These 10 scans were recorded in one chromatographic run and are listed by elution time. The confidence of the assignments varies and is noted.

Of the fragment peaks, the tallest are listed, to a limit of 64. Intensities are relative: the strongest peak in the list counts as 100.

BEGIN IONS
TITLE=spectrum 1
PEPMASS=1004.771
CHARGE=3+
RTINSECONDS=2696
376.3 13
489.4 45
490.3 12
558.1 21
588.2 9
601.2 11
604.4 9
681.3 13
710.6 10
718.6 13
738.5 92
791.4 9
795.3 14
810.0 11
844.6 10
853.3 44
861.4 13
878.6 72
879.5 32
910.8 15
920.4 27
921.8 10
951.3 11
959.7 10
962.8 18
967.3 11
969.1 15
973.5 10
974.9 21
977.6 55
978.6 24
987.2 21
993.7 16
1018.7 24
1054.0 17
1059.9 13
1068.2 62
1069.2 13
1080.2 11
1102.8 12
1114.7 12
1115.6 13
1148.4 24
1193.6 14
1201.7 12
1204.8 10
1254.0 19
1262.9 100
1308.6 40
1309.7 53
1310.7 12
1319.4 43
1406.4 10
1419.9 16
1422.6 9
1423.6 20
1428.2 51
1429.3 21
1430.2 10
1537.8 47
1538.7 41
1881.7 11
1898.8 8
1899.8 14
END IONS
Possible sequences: {"[TMT6plex]-EC[Carbamidomethyl]GTNEC[Carbamidomethyl]LDN[Deamidated]NGGC[Carbamidomethyl]SHVC[Carbamidomethyl]NDLK[TMT6plex]": "toss-up, 60%", "[TMT6plex]-EC[Carbamidomethyl]GTNEC[Carbamidomethyl]LDNN[Deamidated]GGC[Carbamidomethyl]SHVC[Carbamidomethyl]NDLK[TMT6plex]": "toss-up, 40%"}
Localization is not certain.
Annotated peaks for the first candidate:
1262.9 b20 2+
738.5 y11 2+
878.6 y5
1068.2 b17 2+
977.6 y6
1537.8 b11
489.4 y2
853.3 y13 2+
1319.4 b21 2+
1538.7 b11 13C
1308.6 b9
879.5 y5 13C
920.4 b6
1018.7 b16 2+
1148.4 b18 2+
978.6 y6 13C
558.1 y7 2+
1423.6 b10
910.8 y14 2+
795.3 y12 2+
1193.6 b8
681.3 y9 2+
376.3 y1
861.4 y5-NH3
718.6 y4
490.3 y2 13C
1201.7 y8
1114.7 y7
967.3 y15 2+
604.4 y3
791.4 b5
1898.8 b15

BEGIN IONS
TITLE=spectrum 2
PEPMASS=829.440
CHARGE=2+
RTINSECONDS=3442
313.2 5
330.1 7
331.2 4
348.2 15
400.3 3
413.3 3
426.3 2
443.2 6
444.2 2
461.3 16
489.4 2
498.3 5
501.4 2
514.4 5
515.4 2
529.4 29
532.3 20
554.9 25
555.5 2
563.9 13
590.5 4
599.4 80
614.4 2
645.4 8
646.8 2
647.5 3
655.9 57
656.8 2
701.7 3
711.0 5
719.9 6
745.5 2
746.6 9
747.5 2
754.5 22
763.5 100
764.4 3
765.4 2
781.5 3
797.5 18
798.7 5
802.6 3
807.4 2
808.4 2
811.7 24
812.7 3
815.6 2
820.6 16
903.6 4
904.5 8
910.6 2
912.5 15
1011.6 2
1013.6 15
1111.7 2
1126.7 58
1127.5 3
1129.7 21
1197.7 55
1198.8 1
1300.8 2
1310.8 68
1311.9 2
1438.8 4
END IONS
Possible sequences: {"[TMT6plex]-GAGNPQASTLALQSN": "near certain, 99%"}
Annotated peaks:
1310.8 b12
1126.7 b10
1197.7 b11
529.4 b4
754.5 b6
1129.7 y11
532.3 y5
797.5 a7
461.3 y4
820.6 parent-H2O 2+
912.5 b8
1013.6 b9
348.2 y3
746.6 y7
645.4 y6
904.5 y9
330.1 y3-H2O
443.2 y4-H2O
514.4 y5-H2O
1438.8 b13
1127.5 b10 13C
1300.8 y13
444.2 y4-H2O 13C
1311.9 b12 13C
747.5 y7 13C
1111.7 y11-H2O
515.4 y5-H2O 13C
1198.8 b11 13C

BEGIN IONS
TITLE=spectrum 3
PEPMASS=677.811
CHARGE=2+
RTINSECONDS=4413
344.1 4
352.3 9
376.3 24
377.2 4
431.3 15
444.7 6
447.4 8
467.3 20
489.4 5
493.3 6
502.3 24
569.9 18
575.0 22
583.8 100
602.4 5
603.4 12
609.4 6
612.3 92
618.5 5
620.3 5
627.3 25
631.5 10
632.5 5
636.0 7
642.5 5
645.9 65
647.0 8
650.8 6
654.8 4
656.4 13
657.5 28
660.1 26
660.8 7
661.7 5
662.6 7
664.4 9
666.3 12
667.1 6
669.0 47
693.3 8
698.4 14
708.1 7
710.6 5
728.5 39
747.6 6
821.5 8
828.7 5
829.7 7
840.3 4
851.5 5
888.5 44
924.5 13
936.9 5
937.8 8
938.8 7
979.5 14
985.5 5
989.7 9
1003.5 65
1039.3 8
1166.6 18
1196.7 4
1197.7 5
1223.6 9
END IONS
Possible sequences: {"[TMT6plex]-NSPEAC[Carbamidomethyl]DYGL": "near certain, 99%"}
Annotated peaks:
1003.5 b7
669.0 parent-H2O 2+
888.5 b6
728.5 b5
657.5 b4
627.3 y5
467.3 y4
1166.6 b8
431.3 b2
698.4 y6
924.5 y8
1223.6 b9
352.3 y3
609.4 y5-H2O
985.5 b7-H2O
710.6 b5-H2O

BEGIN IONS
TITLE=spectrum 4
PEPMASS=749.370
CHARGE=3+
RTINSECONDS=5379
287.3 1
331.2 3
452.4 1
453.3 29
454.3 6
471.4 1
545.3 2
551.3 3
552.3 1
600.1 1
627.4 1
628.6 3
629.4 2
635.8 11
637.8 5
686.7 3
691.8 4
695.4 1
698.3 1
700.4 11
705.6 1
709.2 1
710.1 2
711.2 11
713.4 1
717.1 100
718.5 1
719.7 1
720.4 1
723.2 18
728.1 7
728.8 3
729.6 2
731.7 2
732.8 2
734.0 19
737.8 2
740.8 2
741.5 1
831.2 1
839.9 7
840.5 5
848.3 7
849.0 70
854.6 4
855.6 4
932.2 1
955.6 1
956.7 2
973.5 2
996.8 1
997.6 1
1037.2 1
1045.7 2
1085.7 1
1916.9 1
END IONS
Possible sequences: {"[TMT6plex]-GPS[Phospho]PPLNGNILSC[Carbamidomethyl]SPDRR": "likely, 80%"}
Annotated peaks:
717.1 parent-H3PO4 3+
453.3 b3-H3PO4
848.3 y15 2+
454.3 b3-H3PO4 13C
637.8 y11 2+
840.5 b6-H2O
728.8 b12 2+
331.2 y2
551.3 b3
973.5 y8-NH3
1045.7 b9-H3PO4
552.3 b3 13C

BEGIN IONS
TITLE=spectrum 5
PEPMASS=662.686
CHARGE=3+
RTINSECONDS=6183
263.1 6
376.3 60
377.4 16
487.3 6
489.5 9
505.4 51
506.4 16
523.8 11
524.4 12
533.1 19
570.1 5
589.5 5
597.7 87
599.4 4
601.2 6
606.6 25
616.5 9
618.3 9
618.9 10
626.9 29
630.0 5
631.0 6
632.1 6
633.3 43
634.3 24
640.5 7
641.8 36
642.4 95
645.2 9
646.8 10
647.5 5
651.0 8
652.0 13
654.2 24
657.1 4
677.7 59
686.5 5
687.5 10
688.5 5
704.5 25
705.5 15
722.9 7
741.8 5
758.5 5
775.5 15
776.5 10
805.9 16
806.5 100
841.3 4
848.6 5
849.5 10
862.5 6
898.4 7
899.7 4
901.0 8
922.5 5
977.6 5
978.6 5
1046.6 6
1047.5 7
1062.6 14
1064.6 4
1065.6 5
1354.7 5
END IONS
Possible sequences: {"[TMT6plex]-STTS[Formyl]TIESFAAQEK[TMT6plex]": "long shot, 25%", "[TMT6plex]-S[Formyl]TTSTIESFAAQEK[TMT6plex]": "long shot, 25%", "[TMT6plex]-ST[Formyl]TSTIESFAAQEK[TMT6plex]": "long shot, 15%", "[TMT6plex]-STT[Formyl]STIESFAAQEK[TMT6plex]": "long shot, 15%"}
Localization is not certain.
Annotated peaks for the first candidate:
376.3 y1
677.7 b11 2+
505.4 y2
633.3 y3
641.8 b10 2+
606.6 b9 2+
704.5 y4
533.1 b8 2+
805.9 b13 2+
506.4 y2 13C
377.4 y1 13C
775.5 y5
523.8 b8-H2O 2+
687.5 y4-NH3
776.5 y5 13C
489.5 b7 2+
487.3 y2-H2O
1046.6 b8-H2O
848.6 b6
758.5 y5-NH3
570.1 y8 2+
688.5 y4-NH3 13C
977.6 b7
686.5 y4-H2O
922.5 y6
1064.6 b8

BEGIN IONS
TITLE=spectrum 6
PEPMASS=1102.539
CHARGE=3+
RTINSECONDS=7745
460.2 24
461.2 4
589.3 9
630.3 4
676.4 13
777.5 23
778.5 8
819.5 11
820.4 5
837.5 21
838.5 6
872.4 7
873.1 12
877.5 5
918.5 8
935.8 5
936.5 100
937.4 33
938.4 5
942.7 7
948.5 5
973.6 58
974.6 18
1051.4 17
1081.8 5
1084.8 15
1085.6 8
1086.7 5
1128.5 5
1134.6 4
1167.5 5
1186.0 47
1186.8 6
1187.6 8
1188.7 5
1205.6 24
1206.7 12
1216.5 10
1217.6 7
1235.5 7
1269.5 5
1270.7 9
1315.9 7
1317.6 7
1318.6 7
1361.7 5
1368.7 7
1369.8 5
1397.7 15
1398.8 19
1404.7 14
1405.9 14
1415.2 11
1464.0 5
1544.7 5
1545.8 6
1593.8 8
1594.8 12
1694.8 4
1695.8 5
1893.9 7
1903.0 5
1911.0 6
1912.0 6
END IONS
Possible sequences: {"[TMT6plex]-T[Phospho]PETVVPTAPELQASASTDQPVTSEPTSR": "very likely, 85%", "[TMT6plex]-TPET[Phospho]VVPTAPELQASASTDQPVTSEPTSR": "long shot, 5%"}
Localization is not certain.
Annotated peaks for the first candidate:
936.5 b6
973.6 y9
1186.0 y23 2+
937.4 b6 13C
460.2 y4
1205.6 b9
777.5 y7
837.5 b5
974.6 y9 13C
1051.4 y20 2+
1404.7 y13
1405.9 y13 13C
676.4 y6
1206.7 b9 13C
819.5 b5-H2O
1216.5 y11 or b22-H3PO4 2+
589.3 y5
778.5 y7 13C
918.5 b6-H2O
1187.6 b9-H2O
1317.6 y12
1315.9 b23 2+
942.7 b16-H2O 2+
1318.6 y12 13C
1545.8 y15-NH3
1188.7 b9-H2O 13C
820.4 b5-H2O 13C
461.2 y4 13C
1134.6 b8

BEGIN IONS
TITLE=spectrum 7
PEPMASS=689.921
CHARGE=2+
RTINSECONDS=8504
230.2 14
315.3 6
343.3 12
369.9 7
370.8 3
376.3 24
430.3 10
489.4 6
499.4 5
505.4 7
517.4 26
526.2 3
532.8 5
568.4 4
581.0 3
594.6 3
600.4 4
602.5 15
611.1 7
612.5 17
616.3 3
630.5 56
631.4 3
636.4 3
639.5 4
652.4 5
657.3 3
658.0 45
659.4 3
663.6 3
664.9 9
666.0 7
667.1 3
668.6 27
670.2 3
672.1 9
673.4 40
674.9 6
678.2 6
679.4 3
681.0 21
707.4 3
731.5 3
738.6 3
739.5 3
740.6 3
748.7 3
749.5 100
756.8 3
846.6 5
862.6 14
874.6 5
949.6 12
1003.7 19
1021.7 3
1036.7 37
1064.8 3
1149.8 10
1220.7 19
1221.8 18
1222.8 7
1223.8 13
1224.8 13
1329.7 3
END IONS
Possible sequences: {"[TMT6plex]-LSSLPFQ[Deamidated]K[TMT6plex]": "near certain, 99%"}
Annotated peaks:
749.5 y4
630.5 b4
1036.7 y7
517.4 b3
376.3 y1
681.0 parent-H2O 2+
1003.7 b7
612.5 b4-H2O
602.5 a4
862.6 y5
949.6 y6
343.3 b1
430.3 b2
505.4 y2
489.4 a3
315.3 a1
874.6 b6
652.4 y3
846.6 a6
499.4 b3-H2O
631.4 b4 13C
731.5 y4-H2O

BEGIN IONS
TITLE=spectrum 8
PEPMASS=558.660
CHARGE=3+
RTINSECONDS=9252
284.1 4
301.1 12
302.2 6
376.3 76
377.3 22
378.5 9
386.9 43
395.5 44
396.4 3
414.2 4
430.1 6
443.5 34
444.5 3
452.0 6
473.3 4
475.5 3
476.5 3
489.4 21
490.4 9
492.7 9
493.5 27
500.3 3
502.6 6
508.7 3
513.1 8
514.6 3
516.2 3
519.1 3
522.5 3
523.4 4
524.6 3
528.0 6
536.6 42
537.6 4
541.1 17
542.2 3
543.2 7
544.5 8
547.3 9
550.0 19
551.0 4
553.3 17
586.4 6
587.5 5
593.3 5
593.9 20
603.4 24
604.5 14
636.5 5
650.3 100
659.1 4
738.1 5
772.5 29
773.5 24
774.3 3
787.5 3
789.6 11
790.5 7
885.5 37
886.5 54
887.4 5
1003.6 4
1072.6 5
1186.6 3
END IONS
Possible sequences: {"[TMT6plex]-AQ[Deamidated]NDLIWNIK[TMT6plex]": "likely, 65%", "[TMT6plex]-AQN[Deamidated]DLIWNIK[TMT6plex]": "long shot, 35%"}
Localization is not certain.
Annotated peaks for the first candidate:
650.3 b9 2+
376.3 y1
395.5 y4 2+
386.9 b5 2+
536.6 b7 2+
885.5 b6
443.5 b6 2+
772.5 b5
603.4 y3
377.3 y1 13C
489.4 y2
301.1 b1
789.6 y4
490.4 y2 13C
790.5 y4 13C
452.0 y5 2+

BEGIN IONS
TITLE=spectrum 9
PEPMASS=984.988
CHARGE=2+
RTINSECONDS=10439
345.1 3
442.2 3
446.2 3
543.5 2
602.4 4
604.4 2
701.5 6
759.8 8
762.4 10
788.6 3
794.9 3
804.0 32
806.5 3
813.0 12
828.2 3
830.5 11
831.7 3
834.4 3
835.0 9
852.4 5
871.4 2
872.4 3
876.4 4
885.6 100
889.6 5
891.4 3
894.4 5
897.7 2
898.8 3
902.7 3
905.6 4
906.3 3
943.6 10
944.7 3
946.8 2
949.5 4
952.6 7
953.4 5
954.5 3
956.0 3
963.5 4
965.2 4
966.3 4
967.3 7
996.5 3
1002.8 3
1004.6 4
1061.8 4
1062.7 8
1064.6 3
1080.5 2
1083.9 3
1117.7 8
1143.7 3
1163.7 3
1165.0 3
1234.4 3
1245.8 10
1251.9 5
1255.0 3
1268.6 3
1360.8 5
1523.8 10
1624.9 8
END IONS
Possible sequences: {"[TMT6plex]-IVTSASTDLQDYTYY": "near certain, 99%"}
Annotated peaks:
1245.8 b10
1523.8 b12
1117.7 b9
1624.9 b13
701.5 b5
852.4 y6
1360.8 b11
889.6 b7
1004.6 b8
602.4 a4
1268.6 y10
446.2 y3
834.4 y6-H2O
345.1 y2
788.6 b6
543.5 b3
1080.5 y8

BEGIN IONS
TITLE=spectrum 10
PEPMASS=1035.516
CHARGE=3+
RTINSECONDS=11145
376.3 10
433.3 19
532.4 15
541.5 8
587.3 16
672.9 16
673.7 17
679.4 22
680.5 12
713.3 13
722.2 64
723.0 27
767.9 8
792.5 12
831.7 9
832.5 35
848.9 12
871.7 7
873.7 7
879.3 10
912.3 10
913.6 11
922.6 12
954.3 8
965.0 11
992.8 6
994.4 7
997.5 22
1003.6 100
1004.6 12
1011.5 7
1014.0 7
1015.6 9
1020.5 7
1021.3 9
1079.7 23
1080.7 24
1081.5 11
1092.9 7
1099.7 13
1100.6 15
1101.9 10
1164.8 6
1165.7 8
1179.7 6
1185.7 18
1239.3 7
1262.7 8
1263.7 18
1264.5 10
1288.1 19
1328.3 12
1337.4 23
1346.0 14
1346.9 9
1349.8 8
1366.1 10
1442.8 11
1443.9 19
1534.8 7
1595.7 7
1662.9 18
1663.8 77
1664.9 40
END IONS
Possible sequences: {"[TMT6plex]-YGGPPPDSVYSGQQPS[Phospho]VGTEIFVGK[TMT6plex]": "very likely, 95%"}
Annotated peaks:
722.2 y11 2+
1079.7 y8
679.4 y4
433.3 y2
1288.1 b23-H3PO4 2+
1662.9 b14
532.4 y3
1346.0 y10
1099.7 b9
792.5 y5
1328.3 y23 2+
680.5 y4 13C
913.6 b7
1442.8 y11
376.3 y1
1346.9 y10 13C
767.9 b13 2+
1349.8 b11
1262.7 b10
1014.0 b17 2+
871.7 b15-H2O 2+
1534.8 b13
1092.9 b19 2+
1164.8 b21-H3PO4 2+

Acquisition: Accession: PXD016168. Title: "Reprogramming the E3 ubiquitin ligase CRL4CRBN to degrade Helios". Organism: Homo sapiens. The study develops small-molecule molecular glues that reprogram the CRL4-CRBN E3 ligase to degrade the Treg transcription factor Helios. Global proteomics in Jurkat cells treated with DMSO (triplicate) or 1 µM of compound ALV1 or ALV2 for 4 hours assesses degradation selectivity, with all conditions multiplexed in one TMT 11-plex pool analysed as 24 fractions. Proteins were proteolysed with trypsin. Spectra were recorded on Orbitrap Fusion Lumos using CID fragmentation. Fragment masses are of low resolution, good to about 0.5 m/z.